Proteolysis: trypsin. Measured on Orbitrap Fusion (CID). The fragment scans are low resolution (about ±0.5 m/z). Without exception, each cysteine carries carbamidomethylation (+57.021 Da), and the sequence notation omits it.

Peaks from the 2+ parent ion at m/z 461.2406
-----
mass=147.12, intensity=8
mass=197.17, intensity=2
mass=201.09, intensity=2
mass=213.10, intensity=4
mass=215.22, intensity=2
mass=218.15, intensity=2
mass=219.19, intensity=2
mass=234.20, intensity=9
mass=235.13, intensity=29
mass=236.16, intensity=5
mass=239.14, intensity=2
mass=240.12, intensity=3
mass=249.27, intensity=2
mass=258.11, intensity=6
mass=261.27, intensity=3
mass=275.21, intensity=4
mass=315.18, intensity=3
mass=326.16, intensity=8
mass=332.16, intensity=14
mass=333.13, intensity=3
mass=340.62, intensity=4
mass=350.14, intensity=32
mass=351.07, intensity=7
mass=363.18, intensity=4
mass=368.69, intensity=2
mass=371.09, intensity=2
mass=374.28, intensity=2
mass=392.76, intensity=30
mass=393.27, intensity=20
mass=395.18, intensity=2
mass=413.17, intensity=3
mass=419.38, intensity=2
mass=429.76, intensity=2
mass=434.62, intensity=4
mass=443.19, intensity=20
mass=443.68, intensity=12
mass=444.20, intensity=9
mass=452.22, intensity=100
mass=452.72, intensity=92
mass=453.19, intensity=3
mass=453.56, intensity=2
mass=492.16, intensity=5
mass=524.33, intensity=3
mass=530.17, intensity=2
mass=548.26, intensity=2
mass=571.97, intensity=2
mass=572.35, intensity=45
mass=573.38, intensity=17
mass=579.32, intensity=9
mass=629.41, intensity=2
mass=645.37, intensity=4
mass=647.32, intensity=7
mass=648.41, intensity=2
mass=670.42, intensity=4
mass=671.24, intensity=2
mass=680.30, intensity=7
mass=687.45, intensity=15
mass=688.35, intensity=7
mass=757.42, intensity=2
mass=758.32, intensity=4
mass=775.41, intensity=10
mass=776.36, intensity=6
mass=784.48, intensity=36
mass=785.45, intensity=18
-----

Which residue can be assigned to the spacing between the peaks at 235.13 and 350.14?
Taking the difference yields 115.01, in agreement with aspartate (D), residue mass 115.03.

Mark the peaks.
y1 +K at 147.12, y2 +Q at 275.21, y3 +V at 374.28, y5 +PT at 572.35, y6 +D at 687.45, y7 +P at 784.48, y7++ at 392.76, b2 +HP at 235.13, b3 +D at 350.14, b5 +PT at 548.26, b6 +V at 647.32, b7 +Q at 775.41, y2-NH3 at 258.11, y6-NH3 at 670.42, b3-H2O at 332.16, b5-H2O at 530.17, b7-H2O at 757.42, b7-NH3 at 758.32, p-H2O++ at 452.22, b3 13C at 351.07, y5 13C at 573.38, b6 13C at 648.41, y6-NH3 13C at 671.24, y6 13C at 688.35, b7 13C at 776.36, y7 13C at 785.45

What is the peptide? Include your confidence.
- HPDPTVQK: 0.99

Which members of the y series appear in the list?
y1, y2, y3, y5, y6 and y7.

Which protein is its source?
V-type proton ATPase subunit H (AB1Y20_004978, A0AB34J4X6), residues 430 to 437.

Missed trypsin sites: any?
No.

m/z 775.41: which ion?
At m/z 775.41 the ion is b7, which denotes the first 7 residues (HPDPTVQ), charge 1+.